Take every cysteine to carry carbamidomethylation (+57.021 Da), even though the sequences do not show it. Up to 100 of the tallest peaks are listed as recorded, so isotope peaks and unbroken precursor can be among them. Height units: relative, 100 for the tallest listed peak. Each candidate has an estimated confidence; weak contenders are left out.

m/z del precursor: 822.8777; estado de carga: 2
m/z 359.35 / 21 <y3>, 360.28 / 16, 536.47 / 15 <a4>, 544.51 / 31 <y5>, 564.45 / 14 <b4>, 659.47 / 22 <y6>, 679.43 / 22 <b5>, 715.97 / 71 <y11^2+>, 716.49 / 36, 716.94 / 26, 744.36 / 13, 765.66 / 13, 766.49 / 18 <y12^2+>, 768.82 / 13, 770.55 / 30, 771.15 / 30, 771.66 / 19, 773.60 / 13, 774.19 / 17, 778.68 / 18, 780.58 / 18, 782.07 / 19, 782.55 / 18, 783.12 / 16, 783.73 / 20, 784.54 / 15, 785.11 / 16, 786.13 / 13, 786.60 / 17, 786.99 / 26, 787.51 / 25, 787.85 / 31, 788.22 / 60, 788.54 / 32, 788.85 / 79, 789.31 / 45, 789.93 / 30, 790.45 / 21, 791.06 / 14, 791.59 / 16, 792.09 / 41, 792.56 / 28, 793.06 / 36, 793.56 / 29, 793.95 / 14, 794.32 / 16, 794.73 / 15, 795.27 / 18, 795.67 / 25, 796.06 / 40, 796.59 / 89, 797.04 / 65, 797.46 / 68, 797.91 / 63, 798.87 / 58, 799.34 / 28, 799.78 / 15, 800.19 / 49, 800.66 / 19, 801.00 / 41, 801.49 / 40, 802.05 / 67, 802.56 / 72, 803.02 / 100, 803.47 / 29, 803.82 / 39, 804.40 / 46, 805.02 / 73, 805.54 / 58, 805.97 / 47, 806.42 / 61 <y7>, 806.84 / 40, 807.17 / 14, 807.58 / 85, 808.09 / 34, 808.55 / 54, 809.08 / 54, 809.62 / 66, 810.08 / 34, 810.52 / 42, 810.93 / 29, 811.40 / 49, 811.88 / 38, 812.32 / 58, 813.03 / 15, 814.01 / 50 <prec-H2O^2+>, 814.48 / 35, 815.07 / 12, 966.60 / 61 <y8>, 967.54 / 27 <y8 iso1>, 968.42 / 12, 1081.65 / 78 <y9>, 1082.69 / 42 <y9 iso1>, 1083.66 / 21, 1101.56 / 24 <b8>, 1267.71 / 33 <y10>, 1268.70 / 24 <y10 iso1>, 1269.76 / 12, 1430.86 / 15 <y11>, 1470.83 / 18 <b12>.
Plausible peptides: {"ITYWDCFDGQAIR": "99%"}
Mods: only the fixed ones | Molecular formula: C74H105N19O22S | Theoretical neutral mass: 1643.7402 Da | Mass error: +0.4 ppm | Bond coverage: 10 of 12

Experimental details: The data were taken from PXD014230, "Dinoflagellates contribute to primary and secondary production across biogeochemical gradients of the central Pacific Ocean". Conditions of this sample: organism: marine plankton community; material: particulate biomass on filter; setting: 200 m depth; station: 5. Enzymatic digestion was performed using trypsin. Note that the instrument was Orbitrap Fusion. Fragment masses are of low resolution, good to about 0.5 m/z.